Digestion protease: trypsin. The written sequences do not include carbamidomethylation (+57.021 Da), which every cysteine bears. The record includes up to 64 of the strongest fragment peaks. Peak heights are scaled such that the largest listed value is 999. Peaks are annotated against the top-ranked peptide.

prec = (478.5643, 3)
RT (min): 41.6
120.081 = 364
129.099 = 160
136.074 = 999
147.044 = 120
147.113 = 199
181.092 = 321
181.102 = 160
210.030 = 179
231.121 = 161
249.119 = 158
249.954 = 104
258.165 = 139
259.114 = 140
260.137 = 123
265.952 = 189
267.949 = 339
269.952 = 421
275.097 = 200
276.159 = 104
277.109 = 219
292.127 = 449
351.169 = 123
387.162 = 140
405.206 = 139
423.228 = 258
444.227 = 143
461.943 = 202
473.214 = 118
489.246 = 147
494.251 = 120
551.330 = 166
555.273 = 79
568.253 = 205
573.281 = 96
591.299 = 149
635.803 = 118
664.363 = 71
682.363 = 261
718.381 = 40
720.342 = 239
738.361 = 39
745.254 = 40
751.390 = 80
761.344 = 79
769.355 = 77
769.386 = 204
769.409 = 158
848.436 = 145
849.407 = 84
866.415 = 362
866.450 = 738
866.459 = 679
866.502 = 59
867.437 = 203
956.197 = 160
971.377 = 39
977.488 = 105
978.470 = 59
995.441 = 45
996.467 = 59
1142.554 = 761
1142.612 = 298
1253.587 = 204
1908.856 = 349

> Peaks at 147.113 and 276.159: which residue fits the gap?
It works out to 129.046, which fits glutamate (E) (residue mass 129.043).

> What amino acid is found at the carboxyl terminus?
Lysine, symbol K.

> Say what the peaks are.
y1 +K = 147.11; y2 +E = 276.16; y3 +F = 423.23; y5 +MK = 682.36; y6 +S = 769.39; y7 +P = 866.45; y9 +FE = 1142.55; y10^2+ +Q = 635.80; b2 +YQ = 292.13; y3-H2O = 405.21; y6-H2O = 751.39; y7-H2O = 848.44; y7-NH3 = 849.41; y8-H2O = 977.49; y8-NH3 = 978.47; y8-H2O^2+ = 489.25; y10-NH3 = 1253.59; int. PSMK = 444.23; int. PSMKF = 591.30; int. PSMKFE = 720.34; immonium F = 120.08; immonium Y = 136.07

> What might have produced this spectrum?
1) YQFEPSMKFEK | 99%

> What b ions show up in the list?
b2.

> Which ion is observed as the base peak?
The peak at m/z 136.074 comes from immonium Y, that is, the immonium ion of tyrosine.

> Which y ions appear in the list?
y1, y2, y3, y5, y6, y7, y9 and y10.